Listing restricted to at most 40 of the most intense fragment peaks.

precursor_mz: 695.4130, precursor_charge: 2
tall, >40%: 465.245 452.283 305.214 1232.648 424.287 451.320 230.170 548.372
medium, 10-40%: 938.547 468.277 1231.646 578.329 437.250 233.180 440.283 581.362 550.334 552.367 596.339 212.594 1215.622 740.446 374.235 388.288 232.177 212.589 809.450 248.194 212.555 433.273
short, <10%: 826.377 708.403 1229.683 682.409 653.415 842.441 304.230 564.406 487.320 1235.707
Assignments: cleaved tag (305.214), a1 (424.287), y1 (451.320), b1 (452.283), y2 (552.367), y3 (653.415), y4 (740.446), y6 (938.547)
Proposed sequence: (tmtpro)-FPTSTTK(tmtpro)
P(correct): 99%
PTMs: a TMTpro tag on the N-terminus and a TMTpro tag on K7
Formula: C51[13C]14H106N10[15N]4O18
Precursor error: -3.3 ppm
Intensity explained: 34%
Bond coverage: 5 of 6
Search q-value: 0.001
From protein: Protein phosphatase 1 regulatory subunit 12A (Ppp1r12a, Q10728)
Location: 414-420
Taxon: Rattus norvegicus
Neutral mass: 1388.811 Da
Order taken from the database: P2-T3

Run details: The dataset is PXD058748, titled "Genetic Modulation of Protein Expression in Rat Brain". The sample material stems from Rattus norvegicus. Conditions of this sample: material: whole brain. Proteins were cut into peptides with trypsin. Instrument: Orbitrap Fusion, HCD.